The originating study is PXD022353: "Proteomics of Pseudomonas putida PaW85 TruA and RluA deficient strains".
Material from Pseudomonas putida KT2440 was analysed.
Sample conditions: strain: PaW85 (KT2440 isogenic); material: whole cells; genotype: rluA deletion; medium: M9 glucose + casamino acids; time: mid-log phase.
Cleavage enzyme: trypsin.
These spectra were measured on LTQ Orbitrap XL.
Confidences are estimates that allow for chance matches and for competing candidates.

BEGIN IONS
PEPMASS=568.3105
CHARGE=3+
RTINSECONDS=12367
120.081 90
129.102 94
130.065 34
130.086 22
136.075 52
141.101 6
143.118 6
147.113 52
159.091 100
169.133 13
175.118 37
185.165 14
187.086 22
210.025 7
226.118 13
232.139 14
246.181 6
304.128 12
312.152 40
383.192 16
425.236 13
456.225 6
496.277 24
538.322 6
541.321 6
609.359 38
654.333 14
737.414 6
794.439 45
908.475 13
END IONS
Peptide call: APVDLLWNGGIGTYVK 0.99
Mods: none
Theoretical neutral mass: 1701.9090 Da
Bond coverage: 8 of 15
From protein: NAD-specific glutamate dehydrogenase (gdhB, Q88L55)
Position in protein: 1093-1108
Species: Pseudomonas putida
Neutral mass: 1701.910 Da
Fragment matches:
* 129.102 = y1-H2O
* 130.086 = y1-NH3
* 136.075 = immonium Y
* 141.101 = a2
* 147.113 = y1
* 159.091 = immonium W
* 246.181 = y2
* 383.192 = b4
* 425.236 = int(PVDL)
* 496.277 = b5
* 538.322 = int(PVDLL)
* 609.359 = b6
* 737.414 = y7
* 794.439 = y8
* 908.475 = y9